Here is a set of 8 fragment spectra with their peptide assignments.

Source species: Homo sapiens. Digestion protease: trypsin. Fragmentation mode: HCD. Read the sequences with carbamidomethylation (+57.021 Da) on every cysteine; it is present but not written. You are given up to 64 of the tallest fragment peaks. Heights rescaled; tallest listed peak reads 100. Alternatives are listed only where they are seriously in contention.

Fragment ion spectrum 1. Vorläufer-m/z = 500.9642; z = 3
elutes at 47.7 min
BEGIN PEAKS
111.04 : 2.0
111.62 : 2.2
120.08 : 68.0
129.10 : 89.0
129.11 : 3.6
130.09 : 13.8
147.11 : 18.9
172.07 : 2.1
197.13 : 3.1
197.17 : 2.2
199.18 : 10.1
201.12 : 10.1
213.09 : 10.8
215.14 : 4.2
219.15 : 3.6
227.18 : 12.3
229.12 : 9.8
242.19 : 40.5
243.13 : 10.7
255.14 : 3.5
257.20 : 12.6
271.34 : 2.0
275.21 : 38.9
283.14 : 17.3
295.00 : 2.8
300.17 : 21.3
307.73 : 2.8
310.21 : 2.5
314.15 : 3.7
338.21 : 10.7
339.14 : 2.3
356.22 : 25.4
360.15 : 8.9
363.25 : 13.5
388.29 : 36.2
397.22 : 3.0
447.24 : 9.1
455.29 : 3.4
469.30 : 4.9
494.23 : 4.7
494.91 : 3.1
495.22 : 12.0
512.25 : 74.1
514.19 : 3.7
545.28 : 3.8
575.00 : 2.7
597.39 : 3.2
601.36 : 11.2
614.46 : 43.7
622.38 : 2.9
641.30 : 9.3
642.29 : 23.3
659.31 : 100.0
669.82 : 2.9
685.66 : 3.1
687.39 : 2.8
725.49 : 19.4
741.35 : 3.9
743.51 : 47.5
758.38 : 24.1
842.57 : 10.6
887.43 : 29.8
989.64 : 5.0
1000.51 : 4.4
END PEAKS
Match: KGNPDFVELLLKK
Est. probability: 0.99
Alternative assignments: none close
Explained intensity: 92%
Bonds covered: 10 of 12
Measured neutral mass: 1499.871 Da
Peaks accounted for: imm. F = 120.08, y1-H2O = 129.10, y1-NH3 = 130.09, y1 = 147.11, internal-GN = 172.07, internal-LL-CO = 199.18, internal-VE-CO = 201.12, internal-PD = 213.09, internal-EL-CO = 215.14, internal-LL = 227.18, internal-VE = 229.12, internal-LK = 242.19, internal-EL = 243.13, y2-H2O = 257.20, y2 = 275.21, b3-NH3 = 283.14, b3 = 300.17, y5^2 = 307.73, internal-ELL-H2O = 338.21, internal-ELL = 356.22, internal-PDF = 360.15, y6-H2O^2 = 363.25, y3 = 388.29, b4 = 397.22, internal-VELL = 455.29, b5-H2O = 494.23, b5-NH3 = 495.22, b5 = 512.25, y10^2 = 601.36, y5 = 614.46, b6-H2O = 641.30, b6-NH3 = 642.29, b6 = 659.31, y6-H2O = 725.49, b7-NH3 = 741.35, y6 = 743.51, b7 = 758.38, y7 = 842.57, b8 = 887.43, y8 = 989.64, b9 = 1000.51

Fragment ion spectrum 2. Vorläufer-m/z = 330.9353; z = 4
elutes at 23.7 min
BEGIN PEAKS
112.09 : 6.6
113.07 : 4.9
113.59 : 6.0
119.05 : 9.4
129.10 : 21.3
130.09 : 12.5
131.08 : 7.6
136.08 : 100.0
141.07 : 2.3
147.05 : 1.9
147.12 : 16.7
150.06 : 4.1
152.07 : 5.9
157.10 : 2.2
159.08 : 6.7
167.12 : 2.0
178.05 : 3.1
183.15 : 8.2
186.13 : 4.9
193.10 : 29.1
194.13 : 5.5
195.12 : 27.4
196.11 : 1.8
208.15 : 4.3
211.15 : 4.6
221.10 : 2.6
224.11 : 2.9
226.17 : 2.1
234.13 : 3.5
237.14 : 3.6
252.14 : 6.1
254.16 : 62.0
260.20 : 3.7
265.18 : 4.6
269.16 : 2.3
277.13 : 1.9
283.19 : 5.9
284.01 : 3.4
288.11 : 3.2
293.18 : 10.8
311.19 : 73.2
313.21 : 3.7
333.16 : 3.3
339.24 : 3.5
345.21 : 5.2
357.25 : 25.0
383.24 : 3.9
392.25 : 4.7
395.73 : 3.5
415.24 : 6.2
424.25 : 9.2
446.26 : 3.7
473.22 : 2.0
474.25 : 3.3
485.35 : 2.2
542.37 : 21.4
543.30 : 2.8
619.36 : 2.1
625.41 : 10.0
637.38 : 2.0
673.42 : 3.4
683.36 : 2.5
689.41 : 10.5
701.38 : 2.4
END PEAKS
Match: RPGYGTM(+15.99)GKPIK
Est. probability: 0.99
Alternative assignments: none close
Explained intensity: 80%
Bonds covered: 10 of 11
Measured neutral mass: 1319.712 Da
Peaks accounted for: imm. R-NH3 = 112.09, y1-H2O = 129.10, y1-NH3 = 130.09, internal-GT-CO = 131.08, imm. Y = 136.08, internal-GT-H2O = 141.07, y1 = 147.12, internal-GT = 159.08, internal-PI-CO = 183.15, internal-GK = 186.13, internal-GY-CO = 193.10, internal-PI = 211.15, internal-GY = 221.10, a2 = 226.17, b2-NH3 = 237.14, b2 = 254.16, y2 = 260.20, a3 = 283.19, b3-H2O = 293.18, b3 = 311.19, y6-CH4SO^2 = 313.21, internal-M(+15.99)GK = 333.16, y3-H2O = 339.24, y6^2 = 345.21, y3 = 357.25, y8-CH4SO^2 = 392.25, y7^2 = 395.73, y8-H2O^2 = 415.24, y8^2 = 424.25, a4 = 446.26, b4 = 474.25, y4 = 485.35, y5 = 542.37, y6-CH4SO = 625.41, y6 = 689.41

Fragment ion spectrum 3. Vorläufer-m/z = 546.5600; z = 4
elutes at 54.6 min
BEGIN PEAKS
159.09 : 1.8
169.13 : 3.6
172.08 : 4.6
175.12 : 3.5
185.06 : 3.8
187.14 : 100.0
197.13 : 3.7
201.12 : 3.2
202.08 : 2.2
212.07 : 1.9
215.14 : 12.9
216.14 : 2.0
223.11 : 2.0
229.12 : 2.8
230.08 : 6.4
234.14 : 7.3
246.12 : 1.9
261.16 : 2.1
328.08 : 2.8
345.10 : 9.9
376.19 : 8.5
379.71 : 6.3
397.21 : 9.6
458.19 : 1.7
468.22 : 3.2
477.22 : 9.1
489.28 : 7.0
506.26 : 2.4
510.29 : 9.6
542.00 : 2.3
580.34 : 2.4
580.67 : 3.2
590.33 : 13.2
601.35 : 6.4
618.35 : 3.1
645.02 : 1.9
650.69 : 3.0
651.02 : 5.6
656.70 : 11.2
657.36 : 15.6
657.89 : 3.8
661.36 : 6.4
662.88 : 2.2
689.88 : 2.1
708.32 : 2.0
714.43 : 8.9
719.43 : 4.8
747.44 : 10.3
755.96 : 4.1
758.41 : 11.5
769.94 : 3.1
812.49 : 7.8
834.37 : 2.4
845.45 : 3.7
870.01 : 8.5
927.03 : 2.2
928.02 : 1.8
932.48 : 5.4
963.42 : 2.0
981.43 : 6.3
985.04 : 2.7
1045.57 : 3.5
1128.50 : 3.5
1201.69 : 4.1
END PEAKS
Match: TLDN(+0.98)DILLIKLSSPAVINSR
Est. probability: 0.85
Alternative assignments: none close
Explained intensity: 36%
Bonds covered: 6 of 19
Measured neutral mass: 2182.211 Da
Peaks accounted for: y1 = 175.12, a2 = 187.14, b2-H2O = 197.13, b2 = 215.14, y3 = 376.19, y4 = 489.28, y14^2 = 755.96, y16^2 = 870.01, y18^2 = 985.04

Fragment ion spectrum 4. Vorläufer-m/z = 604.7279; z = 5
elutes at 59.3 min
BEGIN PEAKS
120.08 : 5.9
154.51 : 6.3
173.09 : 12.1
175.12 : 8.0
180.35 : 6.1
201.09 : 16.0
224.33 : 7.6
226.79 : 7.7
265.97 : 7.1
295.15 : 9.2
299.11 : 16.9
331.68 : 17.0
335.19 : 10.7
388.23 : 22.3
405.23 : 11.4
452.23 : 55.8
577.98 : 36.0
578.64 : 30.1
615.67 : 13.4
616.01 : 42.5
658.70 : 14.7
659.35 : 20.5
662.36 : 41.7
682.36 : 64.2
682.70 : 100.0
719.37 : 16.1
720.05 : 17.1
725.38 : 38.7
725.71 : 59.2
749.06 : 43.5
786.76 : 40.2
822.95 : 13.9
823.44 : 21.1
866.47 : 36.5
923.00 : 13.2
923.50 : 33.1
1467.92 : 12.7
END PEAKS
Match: SHVQPLLAEAEISFTLMLTERRNHAR
Est. probability: 0.90
Alternative assignments: none close
Explained intensity: 71%
Bonds covered: 11 of 25
Measured neutral mass: 3018.603 Da
Peaks accounted for: imm. F = 120.08, internal-AE-CO = 173.09, y1 = 175.12, internal-AE = 201.09, b6^2 = 331.68, b7^2 = 388.23, y6^2 = 405.23, b4 = 452.23, y14^3 = 577.98, y15^3 = 615.67, y16^3 = 658.70, b6 = 662.36, y17^3 = 682.36, y17^3 M+1 = 682.70, y18^3 = 725.38, y18^3 M+1 = 725.71, y19^3 = 749.06, y20^3 = 786.76, y13^2 = 822.95, y14^2 = 866.47, y15^2 = 923.00

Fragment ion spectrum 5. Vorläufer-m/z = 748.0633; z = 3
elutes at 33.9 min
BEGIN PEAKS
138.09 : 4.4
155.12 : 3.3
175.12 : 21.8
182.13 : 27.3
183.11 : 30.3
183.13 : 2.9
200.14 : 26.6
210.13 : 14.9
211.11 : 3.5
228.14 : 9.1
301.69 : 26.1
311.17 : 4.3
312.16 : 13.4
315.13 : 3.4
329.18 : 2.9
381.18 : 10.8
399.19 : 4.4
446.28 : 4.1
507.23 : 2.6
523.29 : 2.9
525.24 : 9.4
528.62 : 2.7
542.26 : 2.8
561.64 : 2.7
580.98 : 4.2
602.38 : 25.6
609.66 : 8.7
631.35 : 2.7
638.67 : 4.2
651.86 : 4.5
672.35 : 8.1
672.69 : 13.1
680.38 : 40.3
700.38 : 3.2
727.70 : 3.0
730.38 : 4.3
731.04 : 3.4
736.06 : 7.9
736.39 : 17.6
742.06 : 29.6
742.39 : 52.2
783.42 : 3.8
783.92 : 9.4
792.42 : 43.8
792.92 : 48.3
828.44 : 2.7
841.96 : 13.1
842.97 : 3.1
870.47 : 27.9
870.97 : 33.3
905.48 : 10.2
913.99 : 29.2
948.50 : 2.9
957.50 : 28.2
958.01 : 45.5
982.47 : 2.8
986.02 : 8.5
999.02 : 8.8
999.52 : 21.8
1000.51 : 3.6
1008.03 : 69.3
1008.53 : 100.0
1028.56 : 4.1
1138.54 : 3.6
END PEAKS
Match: QVTSSGVSHGGTVSLQDAVTRR
Est. probability: 0.99
Alternative assignments: none close
Explained intensity: 83%
Bonds covered: 11 of 21
Measured neutral mass: 2241.168 Da
Peaks accounted for: y1 = 175.12, a2 = 200.14, b2-H2O = 210.13, b2-NH3 = 211.11, b2 = 228.14, y5^2 = 301.69, b3-H2O = 311.17, b3-NH3 = 312.16, internal-QDA = 315.13, b3 = 329.18, b4-NH3 = 399.19, y9^2 = 523.29, b6-H2O = 542.26, y5 = 602.38, y19^3 = 638.67, y12^2 = 651.86, y20^3 = 672.35, y20^3 M+1 = 672.69, y13^2 = 680.38, y6-NH3 = 700.38, precursor-H2O^3 = 742.06, precursor-NH3^3 = 742.39, y15-H2O^2 = 783.42, y15-NH3^2 = 783.92, y15^2 = 792.42, y15^2 M+1 = 792.92, y7-NH3 = 828.44, y16^2 = 841.96, y17^2 = 870.47, y17^2 M+1 = 870.97, y18-NH3^2 = 905.48, y18^2 = 913.99, y19-H2O^2 = 948.50, y19^2 = 957.50, y19^2 M+1 = 958.01, y20-H2O^2 = 999.02, y20-NH3^2 = 999.52, y20^2 = 1008.03, y20^2 M+1 = 1008.53, y9-NH3 = 1028.56

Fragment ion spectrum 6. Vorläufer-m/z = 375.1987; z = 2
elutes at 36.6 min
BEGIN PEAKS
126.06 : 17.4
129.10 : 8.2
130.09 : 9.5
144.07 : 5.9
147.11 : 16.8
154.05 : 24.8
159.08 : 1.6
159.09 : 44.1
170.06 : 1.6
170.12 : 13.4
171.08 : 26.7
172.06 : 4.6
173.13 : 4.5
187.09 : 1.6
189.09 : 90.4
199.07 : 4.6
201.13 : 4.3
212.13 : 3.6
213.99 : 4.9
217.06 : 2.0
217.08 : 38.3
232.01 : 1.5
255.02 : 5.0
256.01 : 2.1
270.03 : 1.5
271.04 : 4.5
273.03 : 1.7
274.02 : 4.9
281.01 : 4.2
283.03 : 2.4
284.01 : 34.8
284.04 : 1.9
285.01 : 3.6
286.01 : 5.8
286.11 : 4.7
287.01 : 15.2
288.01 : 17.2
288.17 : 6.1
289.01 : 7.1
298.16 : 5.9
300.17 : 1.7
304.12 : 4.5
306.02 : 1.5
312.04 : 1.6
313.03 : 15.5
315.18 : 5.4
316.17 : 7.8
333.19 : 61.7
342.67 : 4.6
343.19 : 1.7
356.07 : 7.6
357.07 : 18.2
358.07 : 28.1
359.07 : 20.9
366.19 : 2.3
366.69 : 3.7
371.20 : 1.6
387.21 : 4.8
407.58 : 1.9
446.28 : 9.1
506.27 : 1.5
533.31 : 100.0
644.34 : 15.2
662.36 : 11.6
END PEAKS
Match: SESLWK
Est. probability: 0.90
Alternative assignments: SESIWK (0.05)
The sequence fits with Ile and with Leu.
Explained intensity: 57%
Bonds covered: 5 of 5
Measured neutral mass: 748.383 Da
Peaks accounted for (top candidate): y1-H2O = 129.10, y1-NH3 = 130.09, y1 = 147.11, imm. W = 159.09, internal-SL-CO = 173.13, a2 = 189.09, b2-H2O = 199.07, internal-SL = 201.13, b2 = 217.08, b3-H2O = 286.11, internal-LW = 300.17, b3 = 304.12, y2-H2O = 315.18, y2-NH3 = 316.17, y2 = 333.19, precursor-H2O^2 = 366.19, internal-SLW = 387.21, y3 = 446.28, y4 = 533.31, y5-H2O = 644.34, y5 = 662.36

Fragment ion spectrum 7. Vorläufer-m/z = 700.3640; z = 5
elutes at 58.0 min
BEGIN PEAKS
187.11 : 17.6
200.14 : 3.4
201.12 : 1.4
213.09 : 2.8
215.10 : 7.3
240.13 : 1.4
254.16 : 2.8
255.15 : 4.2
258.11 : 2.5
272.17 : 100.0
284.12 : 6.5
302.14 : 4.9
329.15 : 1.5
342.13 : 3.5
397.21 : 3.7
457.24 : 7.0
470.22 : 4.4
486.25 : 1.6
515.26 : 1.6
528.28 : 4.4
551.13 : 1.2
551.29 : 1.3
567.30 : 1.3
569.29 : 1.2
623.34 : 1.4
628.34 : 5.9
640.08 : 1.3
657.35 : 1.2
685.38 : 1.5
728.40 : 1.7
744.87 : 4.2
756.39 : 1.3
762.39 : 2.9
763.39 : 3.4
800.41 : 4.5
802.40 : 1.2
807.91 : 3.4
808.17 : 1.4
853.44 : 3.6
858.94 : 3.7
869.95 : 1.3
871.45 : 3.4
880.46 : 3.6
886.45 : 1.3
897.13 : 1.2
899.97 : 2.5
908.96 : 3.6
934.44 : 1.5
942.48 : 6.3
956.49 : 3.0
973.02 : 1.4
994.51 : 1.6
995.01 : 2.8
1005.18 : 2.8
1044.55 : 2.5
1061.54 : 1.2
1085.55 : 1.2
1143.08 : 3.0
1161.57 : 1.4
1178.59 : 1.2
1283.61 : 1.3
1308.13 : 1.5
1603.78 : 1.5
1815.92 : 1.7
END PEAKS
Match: DVSLAKADAAPDEKVLDSGFREIENKAIQDPR
Est. probability: 0.90
Alternative assignments: none close
Explained intensity: 75%
Bonds covered: 13 of 31
Measured neutral mass: 3496.784 Da
Peaks accounted for: a2 = 187.11, internal-AK = 200.14, internal-SL = 201.12, internal-PD = 213.09, b2 = 215.10, internal-AAP = 240.13, y2-H2O = 254.16, y2-NH3 = 255.15, internal-ADA = 258.11, y2 = 272.17, b3-H2O = 284.12, b3 = 302.14, internal-ADAA = 329.15, internal-PDE = 342.13, b4-H2O = 397.21, internal-PDEK = 470.22, b5 = 486.25, y4 = 515.26, internal-REIE = 528.28, internal-PDEKV = 569.29, y5 = 628.34, b7 = 685.38, b8 = 800.41, b9-H2O = 853.44, b17^2 = 869.95, b9 = 871.45, y15^2 = 880.46, b10 = 942.48, y17^2 = 994.51, y17^2 M+1 = 995.01, b13 = 1283.61

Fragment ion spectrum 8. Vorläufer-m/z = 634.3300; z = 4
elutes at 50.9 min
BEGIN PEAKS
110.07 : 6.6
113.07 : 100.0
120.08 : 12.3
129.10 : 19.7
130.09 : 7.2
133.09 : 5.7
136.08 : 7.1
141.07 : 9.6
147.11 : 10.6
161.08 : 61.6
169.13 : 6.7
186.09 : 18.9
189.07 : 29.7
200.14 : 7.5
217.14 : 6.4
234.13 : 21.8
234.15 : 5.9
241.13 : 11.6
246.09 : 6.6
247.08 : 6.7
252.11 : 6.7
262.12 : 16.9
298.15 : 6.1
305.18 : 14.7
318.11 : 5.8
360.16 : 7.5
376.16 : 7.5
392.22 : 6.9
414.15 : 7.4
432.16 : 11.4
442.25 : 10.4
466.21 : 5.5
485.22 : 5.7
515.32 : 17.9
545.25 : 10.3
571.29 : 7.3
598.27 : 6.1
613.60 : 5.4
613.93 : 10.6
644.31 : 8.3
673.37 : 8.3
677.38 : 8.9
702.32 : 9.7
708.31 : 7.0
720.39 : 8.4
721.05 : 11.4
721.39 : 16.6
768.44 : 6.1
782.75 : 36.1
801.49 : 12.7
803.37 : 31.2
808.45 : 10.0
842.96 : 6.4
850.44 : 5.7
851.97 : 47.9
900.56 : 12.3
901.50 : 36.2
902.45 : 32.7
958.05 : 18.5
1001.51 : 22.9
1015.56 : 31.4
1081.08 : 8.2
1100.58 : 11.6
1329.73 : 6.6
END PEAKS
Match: GMGGAMDLVSSAKTKVVVTMEHSAK
Est. probability: 0.99
Alternative assignments: none close
Explained intensity: 59%
Bonds covered: 17 of 24
Measured neutral mass: 2533.291 Da
Peaks accounted for: imm. H = 110.07, y1-H2O = 129.10, y1-NH3 = 130.09, y1 = 147.11, a2 = 161.08, internal-GGA = 186.09, b2 = 189.07, y2-H2O = 200.14, b3 = 246.09, internal-MD = 247.08, y3 = 305.18, internal-AMD = 318.11, internal-MDL = 360.16, y4 = 442.25, y5 = 571.29, y19^3 = 677.38, y20^3 = 721.05, y20^3 M+1 = 721.39, y23^3 = 782.75, y7 = 803.37, y15^2 = 808.45, y16-H2O^2 = 842.96, y16^2 = 851.97, y17^2 = 901.50, y8 = 902.45, y18^2 = 958.05, y9 = 1001.51, y19^2 = 1015.56, y20^2 = 1081.08, y10 = 1100.58, y12 = 1329.73